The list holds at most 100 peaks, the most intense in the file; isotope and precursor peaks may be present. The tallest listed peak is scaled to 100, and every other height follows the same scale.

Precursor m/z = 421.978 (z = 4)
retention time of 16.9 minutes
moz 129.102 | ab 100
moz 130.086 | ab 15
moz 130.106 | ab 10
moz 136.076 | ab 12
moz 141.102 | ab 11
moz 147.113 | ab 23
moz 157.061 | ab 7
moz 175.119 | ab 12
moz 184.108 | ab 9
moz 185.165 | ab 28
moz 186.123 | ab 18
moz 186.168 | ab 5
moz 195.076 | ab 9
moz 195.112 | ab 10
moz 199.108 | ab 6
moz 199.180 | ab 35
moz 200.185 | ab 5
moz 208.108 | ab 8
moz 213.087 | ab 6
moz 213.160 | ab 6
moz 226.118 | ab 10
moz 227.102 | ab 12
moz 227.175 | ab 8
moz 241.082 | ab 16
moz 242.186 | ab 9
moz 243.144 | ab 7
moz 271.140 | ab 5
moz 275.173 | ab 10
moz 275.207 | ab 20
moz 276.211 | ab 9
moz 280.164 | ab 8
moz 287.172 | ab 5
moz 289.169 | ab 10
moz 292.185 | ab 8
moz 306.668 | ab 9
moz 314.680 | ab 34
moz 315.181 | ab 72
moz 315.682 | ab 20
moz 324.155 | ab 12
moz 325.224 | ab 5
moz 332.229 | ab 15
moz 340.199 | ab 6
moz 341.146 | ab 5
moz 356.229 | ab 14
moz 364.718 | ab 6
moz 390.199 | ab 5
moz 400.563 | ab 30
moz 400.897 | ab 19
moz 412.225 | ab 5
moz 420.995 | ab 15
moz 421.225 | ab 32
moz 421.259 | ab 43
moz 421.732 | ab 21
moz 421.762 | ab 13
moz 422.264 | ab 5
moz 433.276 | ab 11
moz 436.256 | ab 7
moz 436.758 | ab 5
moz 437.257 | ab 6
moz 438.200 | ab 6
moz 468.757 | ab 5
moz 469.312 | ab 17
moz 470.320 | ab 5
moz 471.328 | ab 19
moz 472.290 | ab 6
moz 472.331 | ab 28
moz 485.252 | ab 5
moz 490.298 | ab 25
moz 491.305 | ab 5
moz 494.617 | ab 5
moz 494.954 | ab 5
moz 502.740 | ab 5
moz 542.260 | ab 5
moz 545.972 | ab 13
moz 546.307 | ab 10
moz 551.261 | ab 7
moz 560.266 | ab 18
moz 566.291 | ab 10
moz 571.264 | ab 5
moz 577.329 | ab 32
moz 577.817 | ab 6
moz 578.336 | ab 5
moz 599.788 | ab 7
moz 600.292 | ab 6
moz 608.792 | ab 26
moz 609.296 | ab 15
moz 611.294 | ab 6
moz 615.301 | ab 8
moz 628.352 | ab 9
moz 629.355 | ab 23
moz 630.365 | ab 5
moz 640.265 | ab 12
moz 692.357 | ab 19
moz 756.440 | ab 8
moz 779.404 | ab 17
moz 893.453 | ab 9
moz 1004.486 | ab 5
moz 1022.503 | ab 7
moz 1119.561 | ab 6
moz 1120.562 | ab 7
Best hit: ILKNPPENSDSGTGKK
Conf.: high
Modifications: none | Molecular formula: C71H121N21O26 | Monoisotopic mass: 1683.8792 Da | Share of listed intensity explained: 40% | Source protein: Eukaryotic translation initiation factor 5 (EIF5, P55010) | Position in protein: 141-156 | Taxon: Homo sapiens | Neutral mass: 1683.883 Da | Order not shown by the fragments: K3-N4, P6-N8
What each peak is: 129.102 = y1-H2O; 130.086 = y1-NH3; 130.106 = y1-H2O M+1; 147.113 = y1; 199.180 = a2; 200.185 = a2 M+1; 227.175 = b2; 275.173 = b5-NH3++; 275.207 = y2; 276.211 = y2 M+1; 280.164 = y6-H2O++; 287.172 = int. TGK; 289.169 = y6++; 324.155 = int. PPE; 332.229 = y3; 340.199 = int. KNP; 341.146 = int. PEN; 356.229 = int. LKN; 390.199 = y8++; 433.276 = y4; 438.200 = int. NPPE; 469.312 = b4; 470.320 = b4 M+1; 472.290 = y5-H2O; 490.298 = y5; 491.305 = y5 M+1; 502.740 = y10-H2O++; 551.261 = y11-H2O++; 560.266 = y11++; 577.329 = y6; 578.336 = y6 M+1; 599.788 = y12-H2O++; 600.292 = y12-H2O++ M+1; 608.792 = y12++; 609.296 = y12++ M+1; 692.357 = y7

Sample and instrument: Sample from Homo sapiens. Recorded for this sample: clinical group: histologically normal; time: fetal; material: gut; extract: basic reversed-phase peptide fractionation; method: basic reversed-phase fractionation, LTQ Orbitrap Elite; fraction: 16. Fragmented using HCD.